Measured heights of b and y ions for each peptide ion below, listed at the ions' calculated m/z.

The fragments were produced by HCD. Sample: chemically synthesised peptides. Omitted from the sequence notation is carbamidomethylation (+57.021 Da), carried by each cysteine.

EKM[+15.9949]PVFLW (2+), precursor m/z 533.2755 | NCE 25
moz: 205.0972 height: 1.00 id: y(1)
moz: 258.1448 height: 0.02 id: b(2)
moz: 318.1812 height: 0.30 id: y(2)
moz: 374.6885 height: 0.02 id: b(6)^2+
moz: 405.1802 height: 0.05 id: b(3)
moz: 431.2306 height: 0.03 id: b(7)^2+
moz: 465.2496 height: 0.07 id: y(3)
moz: 601.3014 height: 0.05 id: b(5)
moz: 661.3708 height: 0.08 id: y(5)
moz: 748.3698 height: 0.17 id: b(6)
moz: 808.4062 height: 0.04 id: y(6)
moz: 861.4539 height: 0.36 id: b(7)

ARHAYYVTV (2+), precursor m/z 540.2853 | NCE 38
moz: 110.0706 height: 0.19 id: immonium H
moz: 118.0863 height: 0.17 id: y(1)
moz: 218.6244 height: 0.09 id: b(4)^2+
moz: 219.1339 height: 0.57 id: y(2)
moz: 228.1455 height: 0.08 id: b(2)
moz: 300.1561 height: 0.26 id: b(5)^2+
moz: 365.2044 height: 0.09 id: b(3)
moz: 381.6877 height: 0.14 id: b(6)^2+
moz: 436.2415 height: 0.38 id: b(4)
moz: 599.3049 height: 0.99 id: b(5)
moz: 762.3682 height: 1.00 id: b(6)
moz: 861.4366 height: 0.18 id: b(7)

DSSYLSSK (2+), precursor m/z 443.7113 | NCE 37
moz: 147.1128 height: 0.38 id: y(1)
moz: 203.0663 height: 0.19 id: b(2)
moz: 234.1448 height: 0.58 id: y(2)
moz: 321.1768 height: 1.00 id: y(3)
moz: 434.2609 height: 0.62 id: y(4)
moz: 597.3243 height: 0.27 id: y(5)
moz: 684.3563 height: 0.27 id: y(6)
moz: 771.3883 height: 0.03 id: y(7)

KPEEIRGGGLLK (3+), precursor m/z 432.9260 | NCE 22
moz: 147.1128 height: 0.09 id: y(1)
moz: 407.2689 height: 0.25 id: y(8)^2+
moz: 484.2402 height: 0.06 id: b(4)
moz: 519.2905 height: 0.09 id: b(10)^2+
moz: 536.3115 height: 0.09 id: y(10)^2+
moz: 575.8326 height: 0.28 id: b(11)^2+
moz: 584.8379 height: 1.00 id: y(11)^2+

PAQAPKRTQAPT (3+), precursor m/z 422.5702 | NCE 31
moz: 120.0655 height: 0.13 id: y(1)
moz: 169.0972 height: 0.29 id: b(2)
moz: 217.1183 height: 1.00 id: y(2)
moz: 288.1554 height: 0.04 id: y(3)
moz: 297.1557 height: 0.34 id: b(3)
moz: 368.1928 height: 0.19 id: b(4)
moz: 375.2245 height: 0.03 id: b(7)^2+
moz: 425.7483 height: 0.05 id: b(8)^2+
moz: 449.7589 height: 0.08 id: y(8)^2+
moz: 485.2774 height: 0.06 id: y(9)^2+
moz: 489.7776 height: 0.28 id: b(9)^2+
moz: 525.2961 height: 0.61 id: b(10)^2+
moz: 549.3067 height: 0.08 id: y(10)^2+
moz: 584.8253 height: 0.24 id: y(11)^2+
moz: 673.3628 height: 0.03 id: y(6)
moz: 898.5105 height: 0.08 id: y(8)
moz: 969.5476 height: 0.02 id: y(9)